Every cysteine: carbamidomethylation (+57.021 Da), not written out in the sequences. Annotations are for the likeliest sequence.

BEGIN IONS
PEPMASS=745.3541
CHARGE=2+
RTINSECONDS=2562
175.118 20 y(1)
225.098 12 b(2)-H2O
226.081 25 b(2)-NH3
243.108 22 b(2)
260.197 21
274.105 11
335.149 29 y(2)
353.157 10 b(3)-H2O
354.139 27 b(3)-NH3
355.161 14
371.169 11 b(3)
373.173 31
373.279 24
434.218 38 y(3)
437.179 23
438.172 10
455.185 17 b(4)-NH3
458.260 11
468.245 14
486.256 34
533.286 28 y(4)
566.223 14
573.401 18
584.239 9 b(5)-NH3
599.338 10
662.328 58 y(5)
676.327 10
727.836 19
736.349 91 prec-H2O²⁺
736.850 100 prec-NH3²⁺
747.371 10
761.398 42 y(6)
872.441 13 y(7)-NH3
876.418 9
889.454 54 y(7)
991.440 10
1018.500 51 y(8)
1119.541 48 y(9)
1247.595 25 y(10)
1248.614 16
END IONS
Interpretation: QNQTEQVEVVCR (99%)
Formula: C59H100N20O23S; Precursor mass error: -3.7 ppm; Share of listed intensity explained: 70%; Bonds covered: 10 of 11; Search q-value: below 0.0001; Neutral mass: 1488.694 Da; Order not fixed by the main ion series: Q1-N2

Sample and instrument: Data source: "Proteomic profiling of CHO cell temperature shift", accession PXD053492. The sample derives from Cricetulus griseus. Sample details: strain: CHO-K1 (monoclonal antibody producing); material: cells; medium: SFM-II; treatment: 37 °C (no shift). Digestion was done with trypsin. Recorded with HCD fragmentation (instrument: Orbitrap Eclipse).